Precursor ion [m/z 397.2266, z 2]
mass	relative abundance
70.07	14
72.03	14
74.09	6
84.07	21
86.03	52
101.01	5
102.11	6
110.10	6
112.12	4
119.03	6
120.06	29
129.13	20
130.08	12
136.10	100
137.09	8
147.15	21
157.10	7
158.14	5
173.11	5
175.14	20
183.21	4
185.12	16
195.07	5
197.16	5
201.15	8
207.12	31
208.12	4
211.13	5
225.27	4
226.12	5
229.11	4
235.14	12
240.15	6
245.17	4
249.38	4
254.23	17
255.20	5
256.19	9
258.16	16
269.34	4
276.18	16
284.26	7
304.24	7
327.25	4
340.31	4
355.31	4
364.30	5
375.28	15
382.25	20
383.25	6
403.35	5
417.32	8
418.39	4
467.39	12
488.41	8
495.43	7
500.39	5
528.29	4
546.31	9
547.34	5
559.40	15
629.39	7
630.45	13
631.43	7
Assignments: y1 (147.15), y2 (276.18), y3 (375.28), y4 (488.41), y5 (559.40), y6 (630.45), b2 (235.14), y1-H2O (129.13), y2-H2O (258.16), b5-H2O (500.39), b6-H2O (629.39), a2 (207.12), imm. V (72.03), imm. L/I (86.03)
Proposed sequence: YAALVEK - probable, 95%
Formula: C37H60N8O11
Calculated monoisotopic mass: 792.4382 Da
Mass error: +0.6 ppm
Backbone bonds with an ion: 6 of 6
Protein match: DnaJ domain-containing protein (TGME49_315690, A0A125YK84)
Location: 216-222
Taxon: Toxoplasma gondii

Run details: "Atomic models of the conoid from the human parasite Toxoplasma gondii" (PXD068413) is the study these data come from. Sample organism: Toxoplasma gondii. The digestion used trypsin. Spectrometer: Orbitrap Eclipse. The fragment scans are low resolution (about ±0.5 m/z).